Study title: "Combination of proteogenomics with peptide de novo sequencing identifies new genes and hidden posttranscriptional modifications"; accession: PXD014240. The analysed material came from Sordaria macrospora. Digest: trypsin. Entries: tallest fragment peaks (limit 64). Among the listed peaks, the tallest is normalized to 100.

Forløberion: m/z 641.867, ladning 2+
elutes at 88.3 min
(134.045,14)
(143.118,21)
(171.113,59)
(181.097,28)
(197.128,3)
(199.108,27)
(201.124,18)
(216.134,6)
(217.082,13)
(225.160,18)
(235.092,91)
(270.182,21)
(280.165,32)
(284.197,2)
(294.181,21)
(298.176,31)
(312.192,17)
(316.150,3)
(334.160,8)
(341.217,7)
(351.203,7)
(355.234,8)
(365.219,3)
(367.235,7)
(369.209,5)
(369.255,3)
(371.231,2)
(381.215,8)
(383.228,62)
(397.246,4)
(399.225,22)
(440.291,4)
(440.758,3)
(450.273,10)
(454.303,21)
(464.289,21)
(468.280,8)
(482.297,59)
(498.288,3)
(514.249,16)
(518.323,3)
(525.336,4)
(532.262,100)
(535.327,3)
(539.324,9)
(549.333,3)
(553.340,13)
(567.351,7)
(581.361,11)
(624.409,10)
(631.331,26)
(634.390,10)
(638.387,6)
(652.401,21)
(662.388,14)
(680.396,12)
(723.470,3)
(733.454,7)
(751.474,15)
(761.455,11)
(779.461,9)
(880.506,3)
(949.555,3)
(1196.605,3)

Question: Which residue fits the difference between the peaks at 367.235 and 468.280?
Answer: The gap equals 101.045 and corresponds to threonine (T), which has a residue mass of 101.048.

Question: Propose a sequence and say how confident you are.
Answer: GLVPTLAVPTVTD, 99%

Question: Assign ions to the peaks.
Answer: y1 at 134.045, a2 at 143.118, b2 at 171.113, int. PT-H2O at 181.097, int. VP at 197.128, int. PT at 199.108, int. TV at 201.124, y2-H2O at 217.082, y2 at 235.092, b3 at 270.182, int. VPT-H2O at 280.165, int. LAV at 284.197, int. PTL-H2O at 294.181, int. VPT at 298.176, int. PTL at 312.192, y3-H2O at 316.150, y3 at 334.160, b4 at 367.235, int. PTLA at 383.228, int. VPTV at 397.246, int. PTVT at 399.225, b5-H2O at 450.273, b5 at 468.280, int. PTLAV at 482.297, y5-H2O at 514.249, y5 at 532.262, b6 at 581.361, a7 at 624.409, y6 at 631.331, b7-H2O at 634.390, b7 at 652.401, b8-H2O at 733.454, b8 at 751.474, b10 at 949.555

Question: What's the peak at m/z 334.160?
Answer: Identity of m/z 334.160: y3 - the last 3 residues (VTD), charge 1+.